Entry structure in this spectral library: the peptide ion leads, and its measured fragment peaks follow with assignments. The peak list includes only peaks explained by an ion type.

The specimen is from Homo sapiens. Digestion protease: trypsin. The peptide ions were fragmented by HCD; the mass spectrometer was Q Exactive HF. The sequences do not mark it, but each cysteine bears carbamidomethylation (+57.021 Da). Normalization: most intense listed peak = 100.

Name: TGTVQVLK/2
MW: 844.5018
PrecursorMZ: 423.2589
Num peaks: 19
72.081 49 immonium V
74.061 58 a1
84.045 23 immonium Q-17
84.081 41 immonium K-17
86.097 100 immonium L/I
101.072 9 immonium Q
129.102 48 y1-18
130.087 27 y1-17
131.081 16 a2
147.113 78 y1
159.077 19 b2
244.165 6 y4(2+)
258.145 16 internal GTV
260.197 9 y2
363.730 9 y7-18(2+)
487.327 8 y4
586.397 9 y5
687.444 8 y6
744.461 8 y7
Conf.: confident

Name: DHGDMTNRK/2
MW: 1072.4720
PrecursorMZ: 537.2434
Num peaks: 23
84.081 16 immonium K-17
110.072 34 immonium H
129.102 22 y1-18
130.087 5 y1-17
147.113 8 y1
195.089 4 internal HG
225.098 28 a2
235.083 9 b2-18
253.093 100 b2
292.104 5 b3-18
310.115 10 b3
425.141 9 b4
455.678 9 b8-17(2+)
464.190 13 b8(2+)
470.726 5 y8-18(2+)
479.731 57 y8(2+)
518.308 7 y4
528.239 33 precursor-18(2+)
528.734 25 precursor-17(2+)
649.346 26 y5
764.372 16 y6
804.375 6 y7-17
821.393 90 y7
Conf.: confident